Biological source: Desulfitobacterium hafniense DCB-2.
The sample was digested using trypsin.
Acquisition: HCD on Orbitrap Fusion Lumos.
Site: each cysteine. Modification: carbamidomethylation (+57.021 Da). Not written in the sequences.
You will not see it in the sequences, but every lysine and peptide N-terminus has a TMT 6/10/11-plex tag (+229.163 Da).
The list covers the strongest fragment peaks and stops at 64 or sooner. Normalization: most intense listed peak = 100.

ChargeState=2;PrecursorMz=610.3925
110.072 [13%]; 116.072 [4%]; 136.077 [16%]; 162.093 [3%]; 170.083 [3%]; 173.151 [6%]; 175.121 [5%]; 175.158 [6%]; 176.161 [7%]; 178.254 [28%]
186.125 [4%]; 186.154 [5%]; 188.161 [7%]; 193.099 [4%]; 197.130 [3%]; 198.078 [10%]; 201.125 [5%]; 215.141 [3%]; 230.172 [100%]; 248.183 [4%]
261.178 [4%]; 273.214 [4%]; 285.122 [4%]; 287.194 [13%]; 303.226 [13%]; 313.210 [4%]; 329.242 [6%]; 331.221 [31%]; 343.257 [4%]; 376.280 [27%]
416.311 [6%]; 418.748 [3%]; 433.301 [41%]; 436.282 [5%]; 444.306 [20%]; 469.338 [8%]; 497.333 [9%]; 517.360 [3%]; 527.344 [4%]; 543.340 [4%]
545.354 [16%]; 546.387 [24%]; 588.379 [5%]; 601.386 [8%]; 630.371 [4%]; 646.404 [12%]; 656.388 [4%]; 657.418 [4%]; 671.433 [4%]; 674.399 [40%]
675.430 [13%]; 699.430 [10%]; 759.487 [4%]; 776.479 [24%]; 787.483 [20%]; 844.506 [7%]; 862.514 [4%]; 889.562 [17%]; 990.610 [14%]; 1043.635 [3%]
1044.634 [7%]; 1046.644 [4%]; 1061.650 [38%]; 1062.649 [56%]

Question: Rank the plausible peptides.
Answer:
- TLTEIGK (99%)

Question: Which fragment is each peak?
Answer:
m/z 376.28: y1
m/z 433.30: y2
m/z 546.39: y3
m/z 675.43: y4
m/z 776.48: y5
m/z 889.56: y6
m/z 331.22: b1
m/z 444.31: b2
m/z 545.35: b3
m/z 674.40: b4
m/z 787.48: b5
m/z 844.51: b6
m/z 657.42: y4-H2O
m/z 436.28: y6-H2O++
m/z 527.34: b3-H2O
m/z 656.39: b4-H2O
m/z 303.23: a1
m/z 416.31: a2
m/z 517.36: a3
m/z 646.40: a4
m/z 759.49: a5
m/z 601.39: p-H2O++
m/z 197.13: LT-H2O internal
m/z 215.14: LT internal
m/z 230.17: intact tag